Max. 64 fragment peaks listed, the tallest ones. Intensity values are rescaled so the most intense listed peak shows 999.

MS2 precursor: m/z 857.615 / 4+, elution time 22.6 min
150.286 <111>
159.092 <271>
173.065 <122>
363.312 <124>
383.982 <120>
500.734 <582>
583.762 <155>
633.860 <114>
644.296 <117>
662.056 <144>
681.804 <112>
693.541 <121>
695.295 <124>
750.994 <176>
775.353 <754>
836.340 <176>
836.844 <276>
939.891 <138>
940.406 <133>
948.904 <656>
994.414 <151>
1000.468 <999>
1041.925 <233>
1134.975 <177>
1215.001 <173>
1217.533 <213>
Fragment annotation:
* 1000.468 = y9
* 775.353 = y6
* 948.904 = b18^2
* 500.734 = y9^2
* 836.844 = b16^2+i
* 159.092 = imm. W
* 1041.925 = b19^2
* 1217.533 = y11
* 836.340 = b16^2
* 939.891 = b18-H2O^2
Candidate peptides:
- HSPHGC[Carbamidomethyl]C[Carbamidomethyl]PDGHTASLGPQWQGC[Carbamidomethyl]PGAPC[Carbamidomethyl]QQSR [tentative, 60%]

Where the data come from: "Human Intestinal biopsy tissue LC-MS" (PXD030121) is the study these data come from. Source species: Homo sapiens. Experimental condition: material: colon biopsy tissue; clinical group: severe ulcerative colitis; treatment: none (no infliximab history). The peptides result from digestion with trypsin. Fragmentation by HCD; spectra measured on Orbitrap Exploris 480.